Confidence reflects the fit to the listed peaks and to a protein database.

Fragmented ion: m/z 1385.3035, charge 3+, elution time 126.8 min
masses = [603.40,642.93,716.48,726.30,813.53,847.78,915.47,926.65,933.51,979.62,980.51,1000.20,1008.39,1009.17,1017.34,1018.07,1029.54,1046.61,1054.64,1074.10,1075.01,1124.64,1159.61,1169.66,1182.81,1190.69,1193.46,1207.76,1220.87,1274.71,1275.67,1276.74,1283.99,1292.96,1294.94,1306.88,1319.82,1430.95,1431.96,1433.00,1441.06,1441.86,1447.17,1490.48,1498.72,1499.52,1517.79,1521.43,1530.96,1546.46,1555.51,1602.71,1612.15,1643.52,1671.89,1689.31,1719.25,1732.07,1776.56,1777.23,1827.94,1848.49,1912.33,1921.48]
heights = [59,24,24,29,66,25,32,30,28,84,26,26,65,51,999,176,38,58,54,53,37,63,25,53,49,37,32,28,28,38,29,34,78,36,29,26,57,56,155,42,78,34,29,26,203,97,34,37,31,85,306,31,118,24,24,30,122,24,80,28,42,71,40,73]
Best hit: SNIEC(+57.02)DTLILDNESTSDTIPYNEVFNDQISLEHEAK (strong, 90%)
Elemental formula: C176H273N45O69S | Theoretical neutral mass: 4152.8957 Da | Precursor mass error: -1.7 ppm | Backbone bonds with an ion: 10 of 35 | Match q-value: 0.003 | Protein's organism: Staphylococcus aureus | Precursor neutral mass: 4152.889 Da
Ions assigned: 813.53 y7, 915.47 b8-H2O, 926.65 y8, 933.51 b8, 1017.34 y17²⁺, 1029.54 b9-NH3, 1046.61 b9, 1054.64 y9, 1159.61 b10, 1169.66 y10, 1274.71 b11, 1431.96 y25-H2O²⁺, 1517.79 b13

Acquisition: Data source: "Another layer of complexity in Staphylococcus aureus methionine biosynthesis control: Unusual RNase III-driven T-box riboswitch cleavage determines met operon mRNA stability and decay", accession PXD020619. This sample is of Staphylococcus aureus subsp. aureus str. Newman origin. The sample: strain: Newman; material: cells; medium: chemically defined medium without methionine; treatment: methionine addition after methionine deprivation; dose: 10 mM methionine; time: 60 min after methionine addition; method: Orbitrap Elite, label-free. Proteolysis was carried out with trypsin. Fragmentation was done with CID. Fragment m/z values are accurate only to about 0.5.